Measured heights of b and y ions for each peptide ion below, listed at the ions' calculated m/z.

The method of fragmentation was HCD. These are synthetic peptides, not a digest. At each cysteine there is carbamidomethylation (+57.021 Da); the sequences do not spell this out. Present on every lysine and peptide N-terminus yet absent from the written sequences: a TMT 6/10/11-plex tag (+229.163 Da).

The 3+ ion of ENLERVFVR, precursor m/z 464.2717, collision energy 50
175.119 999 y(1)
274.187 140 y(2)
338.716 30 y(5)++
359.213 699 b(1)
421.256 240 y(3)
436.245 200 b(5)++
473.256 849 b(2)
520.324 190 y(4)
586.340 160 b(3)
715.382 130 b(4)

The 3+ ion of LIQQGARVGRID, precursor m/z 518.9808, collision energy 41
134.045 90 y(1)
247.129 70 y(2)
343.254 969 b(1)
358.214 20 y(6)++
393.733 20 y(7)++
403.230 30 y(3)
422.243 40 y(8)++
456.338 999 b(2)
460.251 340 y(4)
486.273 40 y(9)++
498.811 110 b(7)++
548.345 20 b(8)++
550.302 80 y(10)++
559.320 340 y(5)
576.856 170 b(9)++
584.397 460 b(3)
606.844 180 y(11)++
654.907 30 b(10)++
712.456 60 b(4)
715.421 10 y(6)
840.514 40 b(6)
843.480 20 y(8)
971.538 10 y(9)
1099.597 20 y(10)
1152.705 10 b(9)

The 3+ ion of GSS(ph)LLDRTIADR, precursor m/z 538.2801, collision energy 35
175.119 999 y(1)
287.192 40 b(1)
290.146 30 y(2)
361.183 140 y(3)
366.212 669 y(6)++
374.224 40 b(2)
423.725 110 y(7)++
474.267 120 y(4)
480.267 110 y(8)++
519.763 20 b(7)++
536.809 250 y(9)++
575.315 210 y(5)
719.861 50 b(11)++
731.416 10 y(6)

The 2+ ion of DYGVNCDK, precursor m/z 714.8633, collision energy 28
345.197 440 b(1)
376.276 999 y(1)
491.303 50 y(2)
508.260 130 b(2)
542.768 20 y(7)++
565.282 80 b(3)
651.333 60 y(3)
664.350 130 b(4)
765.376 140 y(4)
778.393 50 b(5)
864.445 30 y(5)
921.466 90 y(6)
938.424 20 b(6)
1053.451 240 b(7)
1084.529 100 y(7)

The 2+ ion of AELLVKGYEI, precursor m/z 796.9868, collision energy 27
301.207 120 b(1)
430.250 180 b(2)
543.334 120 b(3)
556.876 390 b(6)++
585.387 110 b(7)++
656.418 160 b(4)
666.918 390 b(8)++
731.440 999 b(9)++
755.486 170 b(5)
838.487 170 y(5)
937.556 130 y(6)
1050.640 90 y(7)
1112.744 20 b(6)
1163.724 90 y(8)
1292.766 50 y(9)

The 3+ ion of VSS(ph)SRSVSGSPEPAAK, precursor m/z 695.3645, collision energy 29
308.205 470 y(4)++
329.239 140 b(1)
376.276 410 y(1)
413.705 190 b(5)++
421.253 150 y(6)++
447.313 190 y(2)
506.755 210 b(7)++
518.350 60 y(3)
578.782 110 b(9)++
615.403 999 y(4)
622.298 430 b(10)++
735.345 859 b(12)++
744.445 100 y(5)
751.412 809 y(13)++
841.498 430 y(6)
985.552 100 y(8)
1072.584 150 y(9)
1469.683 70 b(12)

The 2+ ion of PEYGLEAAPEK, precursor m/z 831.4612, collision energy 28
376.276 460 y(1)
456.266 470 b(2)
505.318 30 y(2)
602.371 999 y(3)
619.329 280 b(3)
673.408 310 y(4)
676.350 150 b(4)
744.445 320 y(5)
789.434 160 b(5)
873.488 170 y(6)
918.477 320 b(6)
986.572 70 y(7)
989.514 270 b(7)
1043.593 190 y(8)
1060.551 430 b(8)
1206.657 120 y(9)
1286.647 70 b(10)

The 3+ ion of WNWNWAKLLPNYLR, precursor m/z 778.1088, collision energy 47
175.119 999 y(1)
288.203 150 y(2)
416.250 569 b(1)
451.266 110 y(3)
530.292 679 b(2)
565.309 60 y(4)
662.362 509 y(5)
716.372 220 b(3)
722.898 430 b(7)++
775.446 170 y(6)
779.440 130 b(8)++
830.415 420 b(4)
888.530 140 y(7)
1016.494 70 b(5)
1087.531 80 b(6)
1316.825 60 y(9)

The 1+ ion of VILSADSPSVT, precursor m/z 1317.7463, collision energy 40
329.239 999 b(1)
403.219 10 y(4)
442.323 589 b(2)
555.407 230 b(3)
642.439 130 b(4)
713.476 30 b(5)
828.503 130 b(6)
915.535 10 b(7)

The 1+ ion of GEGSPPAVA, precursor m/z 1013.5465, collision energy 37
189.123 50 y(2)
287.192 130 b(1)
357.213 250 y(4)
416.234 330 b(2)
454.266 889 y(5)
473.256 420 b(3)
560.288 999 b(4)
657.341 110 b(5)
754.393 50 b(6)
825.430 280 b(7)
924.499 100 b(8)